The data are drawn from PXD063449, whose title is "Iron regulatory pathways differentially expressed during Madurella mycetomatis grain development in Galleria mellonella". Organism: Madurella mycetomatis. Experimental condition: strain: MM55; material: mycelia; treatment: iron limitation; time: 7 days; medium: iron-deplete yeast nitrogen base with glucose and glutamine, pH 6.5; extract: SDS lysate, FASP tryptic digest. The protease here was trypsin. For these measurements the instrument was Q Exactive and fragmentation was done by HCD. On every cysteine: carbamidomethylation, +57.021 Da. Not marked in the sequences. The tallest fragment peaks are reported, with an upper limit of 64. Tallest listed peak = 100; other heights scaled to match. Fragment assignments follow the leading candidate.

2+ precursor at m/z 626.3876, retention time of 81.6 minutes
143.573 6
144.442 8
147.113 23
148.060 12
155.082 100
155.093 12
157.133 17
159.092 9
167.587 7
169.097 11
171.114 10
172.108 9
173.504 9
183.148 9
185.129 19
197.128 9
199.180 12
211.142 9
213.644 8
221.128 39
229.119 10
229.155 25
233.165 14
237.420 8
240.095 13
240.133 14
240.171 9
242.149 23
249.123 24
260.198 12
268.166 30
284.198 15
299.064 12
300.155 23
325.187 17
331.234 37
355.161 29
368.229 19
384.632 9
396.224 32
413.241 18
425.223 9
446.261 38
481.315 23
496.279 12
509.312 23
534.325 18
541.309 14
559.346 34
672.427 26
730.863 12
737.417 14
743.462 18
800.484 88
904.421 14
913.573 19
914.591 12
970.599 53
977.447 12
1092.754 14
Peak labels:
- 147.113: y1
- 260.198: y2
- 331.234: y3
- 446.261: y4
- 559.346: y5
- 672.427: y6
- 743.462: y7
- 800.484: y8
- 913.573: y9
- 970.599: y10
- 534.325: y11^2+
- 185.129: b2
- 509.312: b6
- 157.133: a2
- 481.315: a6
- 242.149: int. LGA
- 268.166: int. PGL
- 300.155: int. IDA
- 325.187: int. PGLG
- 396.224: int. PGLGA
- 413.241: int. AIID
Sequence: LAPGLGAIIDALK
Match confidence: 99%
Other possibilities: none close
Elemental formula: C58H102N14O16; Share of listed intensity explained: 50%; Backbone bonds with an ion: 11 of 12; Observed mass: 1250.761 Da; Order taken from the database: L1-A2